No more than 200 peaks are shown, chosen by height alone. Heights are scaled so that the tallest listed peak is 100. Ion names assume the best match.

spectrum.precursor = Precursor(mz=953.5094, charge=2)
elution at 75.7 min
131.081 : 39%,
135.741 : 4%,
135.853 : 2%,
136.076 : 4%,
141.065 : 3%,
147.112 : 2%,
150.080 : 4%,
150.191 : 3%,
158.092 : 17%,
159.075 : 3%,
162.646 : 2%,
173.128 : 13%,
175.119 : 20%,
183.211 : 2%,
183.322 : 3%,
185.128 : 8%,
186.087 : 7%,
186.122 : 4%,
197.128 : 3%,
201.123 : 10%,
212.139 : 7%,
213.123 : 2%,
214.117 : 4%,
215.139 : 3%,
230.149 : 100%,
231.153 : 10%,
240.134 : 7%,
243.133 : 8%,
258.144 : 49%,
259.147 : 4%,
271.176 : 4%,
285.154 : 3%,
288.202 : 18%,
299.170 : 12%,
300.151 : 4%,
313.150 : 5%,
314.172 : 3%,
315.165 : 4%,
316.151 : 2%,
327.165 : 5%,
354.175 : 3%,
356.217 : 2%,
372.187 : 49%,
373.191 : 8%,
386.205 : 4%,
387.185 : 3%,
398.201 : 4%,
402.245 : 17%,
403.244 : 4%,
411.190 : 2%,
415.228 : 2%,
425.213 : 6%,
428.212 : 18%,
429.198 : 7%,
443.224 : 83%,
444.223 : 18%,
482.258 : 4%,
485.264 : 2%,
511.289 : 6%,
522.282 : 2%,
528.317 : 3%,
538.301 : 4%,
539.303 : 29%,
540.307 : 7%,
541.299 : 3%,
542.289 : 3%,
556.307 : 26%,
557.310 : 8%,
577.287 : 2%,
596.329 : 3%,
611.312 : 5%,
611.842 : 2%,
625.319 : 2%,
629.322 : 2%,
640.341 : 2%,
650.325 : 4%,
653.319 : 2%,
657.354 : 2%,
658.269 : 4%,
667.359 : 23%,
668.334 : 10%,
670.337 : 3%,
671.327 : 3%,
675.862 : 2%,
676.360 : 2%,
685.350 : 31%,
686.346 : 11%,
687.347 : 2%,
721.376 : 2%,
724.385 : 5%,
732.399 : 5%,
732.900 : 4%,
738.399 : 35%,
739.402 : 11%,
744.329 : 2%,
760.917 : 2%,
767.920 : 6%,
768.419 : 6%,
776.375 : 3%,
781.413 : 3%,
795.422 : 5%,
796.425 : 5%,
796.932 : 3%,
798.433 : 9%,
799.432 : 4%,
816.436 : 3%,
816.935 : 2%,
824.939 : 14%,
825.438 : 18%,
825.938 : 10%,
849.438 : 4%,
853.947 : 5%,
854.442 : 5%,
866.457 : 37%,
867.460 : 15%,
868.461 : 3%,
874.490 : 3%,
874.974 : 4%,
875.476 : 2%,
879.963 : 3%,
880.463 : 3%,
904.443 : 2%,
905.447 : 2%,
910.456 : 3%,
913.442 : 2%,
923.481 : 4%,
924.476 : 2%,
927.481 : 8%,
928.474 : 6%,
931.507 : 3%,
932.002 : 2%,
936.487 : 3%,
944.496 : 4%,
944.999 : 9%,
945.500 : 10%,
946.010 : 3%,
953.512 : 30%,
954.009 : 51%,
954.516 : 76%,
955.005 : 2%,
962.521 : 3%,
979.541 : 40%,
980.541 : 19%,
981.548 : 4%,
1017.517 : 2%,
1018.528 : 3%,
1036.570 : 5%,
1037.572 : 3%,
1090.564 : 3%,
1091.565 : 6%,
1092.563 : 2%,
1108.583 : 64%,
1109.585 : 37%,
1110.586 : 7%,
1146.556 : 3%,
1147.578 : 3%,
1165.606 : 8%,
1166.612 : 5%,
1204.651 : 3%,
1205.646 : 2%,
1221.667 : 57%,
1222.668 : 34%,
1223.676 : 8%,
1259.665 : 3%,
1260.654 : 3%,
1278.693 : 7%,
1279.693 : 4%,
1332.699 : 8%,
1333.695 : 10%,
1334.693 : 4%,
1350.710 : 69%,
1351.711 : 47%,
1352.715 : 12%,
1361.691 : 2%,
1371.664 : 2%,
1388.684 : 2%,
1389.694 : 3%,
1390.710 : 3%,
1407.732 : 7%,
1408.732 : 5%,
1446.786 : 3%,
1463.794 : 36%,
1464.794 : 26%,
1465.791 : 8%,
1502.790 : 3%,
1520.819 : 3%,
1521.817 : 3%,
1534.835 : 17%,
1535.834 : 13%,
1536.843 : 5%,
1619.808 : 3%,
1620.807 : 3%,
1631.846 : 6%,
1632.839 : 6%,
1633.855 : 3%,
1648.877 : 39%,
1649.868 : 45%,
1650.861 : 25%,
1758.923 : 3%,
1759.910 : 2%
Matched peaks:
| m/z | ion |
|---|---|
| 131.081 | a1 |
| 158.092 | y1-NH3 |
| 159.075 | b1 |
| 175.119 | y1 |
| 185.128 | int(AL) |
| 186.087 | int(NA) |
| 186.122 | int(VN-CO) |
| 214.117 | int(VN) |
| 215.139 | int(LE-CO) |
| 230.149 | a2 |
| 231.153 | a2 isotope |
| 240.134 | b2-H2O |
| 243.133 | int(LE) |
| 258.144 | b2 |
| 259.147 | b2 isotope |
| 271.176 | y2-NH3 |
| 285.154 | int(VNA) |
| 288.202 | y2 |
| 299.170 | int(NAL) |
| 314.172 | int(ALE) |
| 354.175 | b3-H2O |
| 356.217 | int(LEI) |
| 372.187 | b3 |
| 373.191 | b3 isotope |
| 402.245 | y3 |
| 415.228 | a4 |
| 425.213 | b4-H2O |
| 428.212 | int(NALE) |
| 443.224 | b4 |
| 444.223 | b4 isotope |
| 522.282 | y4-NH3 |
| 528.317 | a5 |
| 538.301 | b5-H2O |
| 539.303 | y4 |
| 540.307 | y4 isotope |
| 556.307 | b5 |
| 557.310 | b5 isotope |
| 657.354 | a6 |
| 667.359 | y5 |
| 675.862 | y11^2 |
| 676.360 | y11^2 isotope |
| 685.350 | b6 |
| 721.376 | y6-NH3 |
| 732.399 | y12^2 |
| 732.900 | y12^2 isotope |
| 738.399 | y6 |
| 739.402 | y6 isotope |
| 767.920 | y13^2 |
| 768.419 | y13^2 isotope |
| 781.413 | b7-NH3 |
| 798.433 | b7 |
| 799.432 | b7 isotope |
| 824.939 | y14^2 |
| 825.438 | y14^2 isotope |
| 825.938 | y14^2 2nd isotope |
| 849.438 | y7-NH3 |
| 866.457 | y7 |
| 867.460 | y7 isotope |
| 868.461 | y7 2nd isotope |
| 910.456 | b8-NH3 |
| 927.481 | b8 |
| 944.496 | precursor-H2O^2 |
| 944.999 | precursor-NH3^2 |
| 945.500 | precursor-NH3^2 isotope |
| 953.512 | precursor^2 |
| 954.009 | precursor^2 isotope |
| 954.516 | precursor^2 2nd isotope |
| 962.521 | y8-NH3 |
| 979.541 | y8 |
| 980.541 | y8 isotope |
| 981.548 | y8 2nd isotope |
| 1090.564 | y9-H2O |
| 1091.565 | y9-NH3 |
| 1092.563 | y9-NH3 isotope |
| 1108.583 | y9 |
| 1109.585 | y9 isotope |
| 1110.586 | y9 2nd isotope |
| 1204.651 | y10-NH3 |
| 1205.646 | y10-NH3 isotope |
| 1221.667 | y10 |
| 1222.668 | y10 isotope |
| 1223.676 | y10 2nd isotope |
| 1332.699 | y11-H2O |
| 1333.695 | y11-NH3 |
| 1334.693 | y11-NH3 isotope |
| 1350.710 | y11 |
| 1351.711 | y11 isotope |
| 1352.715 | y11 2nd isotope |
| 1463.794 | y12 |
| 1464.794 | y12 isotope |
| 1465.791 | y12 2nd isotope |
| 1534.835 | y13 |
| 1535.834 | y13 isotope |
| 1536.843 | y13 2nd isotope |
| 1631.846 | y14-NH3 |
| 1632.839 | y14-NH3 isotope |
| 1633.855 | y14-NH3 2nd isotope |
| 1648.877 | y14 |
| 1649.868 | y14 isotope |
| 1650.861 | y14 2nd isotope |
Putative peptide: (+57.02)-TVNALEIELQAQHNLR
Match confidence: medium
Competing matches: none close

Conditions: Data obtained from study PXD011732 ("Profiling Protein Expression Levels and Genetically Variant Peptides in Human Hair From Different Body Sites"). Sample organism: Homo sapiens. Cleaved with trypsin. Note that the data were acquired on Q Exactive with HCD fragmentation.